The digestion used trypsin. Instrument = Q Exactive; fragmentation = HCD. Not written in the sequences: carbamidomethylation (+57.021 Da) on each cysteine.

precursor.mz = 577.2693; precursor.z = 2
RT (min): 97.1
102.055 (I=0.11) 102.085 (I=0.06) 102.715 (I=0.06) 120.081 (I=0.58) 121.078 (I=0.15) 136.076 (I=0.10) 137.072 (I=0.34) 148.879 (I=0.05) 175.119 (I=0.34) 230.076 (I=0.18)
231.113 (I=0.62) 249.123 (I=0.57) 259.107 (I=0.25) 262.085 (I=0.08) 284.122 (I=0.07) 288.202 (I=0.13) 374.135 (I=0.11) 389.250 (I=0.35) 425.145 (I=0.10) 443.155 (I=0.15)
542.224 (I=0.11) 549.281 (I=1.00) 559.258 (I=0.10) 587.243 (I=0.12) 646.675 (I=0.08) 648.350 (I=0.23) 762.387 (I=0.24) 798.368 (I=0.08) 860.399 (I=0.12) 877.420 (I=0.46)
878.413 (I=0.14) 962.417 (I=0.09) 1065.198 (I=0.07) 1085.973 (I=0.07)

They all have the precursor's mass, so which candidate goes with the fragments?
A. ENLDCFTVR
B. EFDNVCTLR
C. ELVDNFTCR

Option B, EFDNVCTLR.

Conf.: very strong, 99%
Assigned peaks:
| m/z | ion |
|---|---|
| 175.119 | y1 |
| 288.202 | y2 |
| 389.250 | y3 |
| 549.281 | y4 |
| 648.350 | y5 |
| 762.387 | y6 |
| 877.420 | y7 |
| 860.399 | y7-NH3 |
| 259.107 | b2-H2O |
| 374.135 | b3-H2O |
| 587.243 | b5-H2O |
| 102.055 | a1 |
| 249.123 | a2 |
| 230.076 | int DN |
| 262.085 | int CT |
| 120.081 | immonium F |